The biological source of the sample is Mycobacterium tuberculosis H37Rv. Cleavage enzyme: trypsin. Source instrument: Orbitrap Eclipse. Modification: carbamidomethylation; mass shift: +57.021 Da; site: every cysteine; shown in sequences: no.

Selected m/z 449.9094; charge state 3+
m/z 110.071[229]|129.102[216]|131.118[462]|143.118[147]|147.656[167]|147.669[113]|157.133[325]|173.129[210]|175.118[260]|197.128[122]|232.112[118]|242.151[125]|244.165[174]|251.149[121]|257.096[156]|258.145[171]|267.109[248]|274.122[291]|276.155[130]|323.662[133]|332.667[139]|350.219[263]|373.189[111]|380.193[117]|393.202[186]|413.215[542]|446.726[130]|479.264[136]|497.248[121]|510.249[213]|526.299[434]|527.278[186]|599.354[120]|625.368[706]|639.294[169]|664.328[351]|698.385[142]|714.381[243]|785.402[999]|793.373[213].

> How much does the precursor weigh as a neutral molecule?
1346.706 Da, obtained as 3 × (m/z − 1.00728).

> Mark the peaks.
{"y1 +R": 175.118, "y4 +TNH": 527.278, "y5 +H": 664.328, "y5++": 332.667, "y6 +E": 793.373, "y7++ +V": 446.726, "y8++ +T": 497.248, "b2 +LQ": 242.151, "y4-NH3": 510.249, "y5-H2O++": 323.662, "immonium H": 110.071}

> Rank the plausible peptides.
LQLTVEHTNHR (99%)
Probable second peptide in the scan: LCVLHEK, 2+, precursor 449.74. Ions: b2 274.122, y2 276.155, b3 373.189, y3 413.215, y4 526.299, y5 625.368, y6 785.402